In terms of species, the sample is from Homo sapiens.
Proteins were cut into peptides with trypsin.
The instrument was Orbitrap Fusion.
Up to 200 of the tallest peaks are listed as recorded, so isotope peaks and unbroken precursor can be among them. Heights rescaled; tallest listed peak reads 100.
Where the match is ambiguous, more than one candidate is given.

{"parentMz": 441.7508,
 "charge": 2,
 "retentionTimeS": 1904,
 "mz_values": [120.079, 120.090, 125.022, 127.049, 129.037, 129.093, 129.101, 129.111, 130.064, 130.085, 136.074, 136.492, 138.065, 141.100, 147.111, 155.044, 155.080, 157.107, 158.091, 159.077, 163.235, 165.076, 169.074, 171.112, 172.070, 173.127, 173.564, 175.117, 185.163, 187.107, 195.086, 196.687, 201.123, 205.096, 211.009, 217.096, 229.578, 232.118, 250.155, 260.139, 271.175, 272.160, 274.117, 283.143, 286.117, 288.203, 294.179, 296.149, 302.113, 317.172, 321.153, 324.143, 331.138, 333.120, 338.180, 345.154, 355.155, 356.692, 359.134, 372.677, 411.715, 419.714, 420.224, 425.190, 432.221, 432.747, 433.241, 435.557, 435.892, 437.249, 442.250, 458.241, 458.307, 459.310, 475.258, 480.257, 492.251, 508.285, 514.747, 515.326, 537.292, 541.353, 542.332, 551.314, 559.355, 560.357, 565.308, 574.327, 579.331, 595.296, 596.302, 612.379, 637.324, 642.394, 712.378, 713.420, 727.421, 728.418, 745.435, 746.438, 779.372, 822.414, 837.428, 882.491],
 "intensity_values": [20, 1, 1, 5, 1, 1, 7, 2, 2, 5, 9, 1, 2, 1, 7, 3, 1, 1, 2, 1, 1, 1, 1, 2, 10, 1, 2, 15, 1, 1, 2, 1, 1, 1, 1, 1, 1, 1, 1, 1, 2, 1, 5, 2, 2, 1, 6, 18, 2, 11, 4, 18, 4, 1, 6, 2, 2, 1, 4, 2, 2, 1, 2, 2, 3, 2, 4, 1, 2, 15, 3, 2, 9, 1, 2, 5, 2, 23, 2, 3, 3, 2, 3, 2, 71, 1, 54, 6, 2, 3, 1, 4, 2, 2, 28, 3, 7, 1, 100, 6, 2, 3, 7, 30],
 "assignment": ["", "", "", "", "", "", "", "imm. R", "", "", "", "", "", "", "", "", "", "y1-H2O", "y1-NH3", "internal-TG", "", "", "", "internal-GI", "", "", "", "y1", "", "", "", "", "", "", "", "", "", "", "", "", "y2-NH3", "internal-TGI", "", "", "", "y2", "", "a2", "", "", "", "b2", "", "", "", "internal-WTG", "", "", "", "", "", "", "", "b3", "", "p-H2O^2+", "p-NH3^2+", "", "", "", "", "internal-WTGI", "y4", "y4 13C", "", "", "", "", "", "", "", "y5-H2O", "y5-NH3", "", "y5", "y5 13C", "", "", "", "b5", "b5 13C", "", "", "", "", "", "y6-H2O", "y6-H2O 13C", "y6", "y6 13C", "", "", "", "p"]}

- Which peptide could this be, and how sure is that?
  HWTGILR
Conf.: probable

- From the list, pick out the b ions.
  b2, b3 and b5.

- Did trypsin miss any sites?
  No, none.

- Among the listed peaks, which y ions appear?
  y1, y2, y4, y5 and y6.